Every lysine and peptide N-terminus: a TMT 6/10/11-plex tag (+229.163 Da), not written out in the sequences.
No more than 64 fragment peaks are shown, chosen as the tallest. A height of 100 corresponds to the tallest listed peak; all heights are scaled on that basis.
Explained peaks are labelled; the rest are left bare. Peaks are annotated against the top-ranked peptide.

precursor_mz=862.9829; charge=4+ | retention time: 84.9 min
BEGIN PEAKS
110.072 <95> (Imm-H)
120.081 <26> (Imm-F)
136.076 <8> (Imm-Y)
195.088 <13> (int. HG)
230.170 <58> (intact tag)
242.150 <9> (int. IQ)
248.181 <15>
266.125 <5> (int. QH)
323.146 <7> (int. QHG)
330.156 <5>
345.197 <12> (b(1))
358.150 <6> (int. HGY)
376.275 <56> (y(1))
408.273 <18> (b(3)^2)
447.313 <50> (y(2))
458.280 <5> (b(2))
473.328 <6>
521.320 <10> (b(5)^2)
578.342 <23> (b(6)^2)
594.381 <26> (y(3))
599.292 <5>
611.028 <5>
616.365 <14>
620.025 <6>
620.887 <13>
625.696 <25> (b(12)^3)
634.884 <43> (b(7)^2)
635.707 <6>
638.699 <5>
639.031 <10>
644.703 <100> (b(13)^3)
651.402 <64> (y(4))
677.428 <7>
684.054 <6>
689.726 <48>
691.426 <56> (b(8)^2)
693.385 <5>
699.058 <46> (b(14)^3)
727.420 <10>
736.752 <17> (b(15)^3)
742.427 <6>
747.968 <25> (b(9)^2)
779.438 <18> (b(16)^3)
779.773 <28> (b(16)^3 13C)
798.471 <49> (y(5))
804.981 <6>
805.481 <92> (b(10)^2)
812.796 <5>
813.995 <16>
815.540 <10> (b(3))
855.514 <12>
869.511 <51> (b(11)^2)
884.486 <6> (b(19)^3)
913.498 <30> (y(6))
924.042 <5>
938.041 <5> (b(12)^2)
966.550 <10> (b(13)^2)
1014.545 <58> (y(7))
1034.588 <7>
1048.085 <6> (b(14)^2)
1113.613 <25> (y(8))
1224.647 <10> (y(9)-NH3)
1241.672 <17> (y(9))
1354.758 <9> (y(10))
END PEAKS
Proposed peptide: DLKPENLLIDQHGYIQVTDFGFAK
Match probability: 0.90
Lower-ranked matches: DLKPENLLIDHQGYIQVTDFGFAK 0.10
More than one peptide fits the precursor and some of the fragments.
Formula: C151[13C]12H253N34[15N]3O44
Calculated monoisotopic mass: 3447.9011 Da
Precursor error: +0.4 ppm
Bonds covered: 22 of 23
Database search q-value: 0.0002
Organism: Equus caballus
Order taken from the database: P4-E5

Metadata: In terms of species, the sample is from Equus caballus. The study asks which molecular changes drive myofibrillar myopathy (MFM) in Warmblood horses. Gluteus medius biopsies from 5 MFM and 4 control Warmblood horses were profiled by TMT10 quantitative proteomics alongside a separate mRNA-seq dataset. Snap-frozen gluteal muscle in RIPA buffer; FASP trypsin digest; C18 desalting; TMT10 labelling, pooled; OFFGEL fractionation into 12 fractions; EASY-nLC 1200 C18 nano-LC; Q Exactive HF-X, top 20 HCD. Cleaved with trypsin.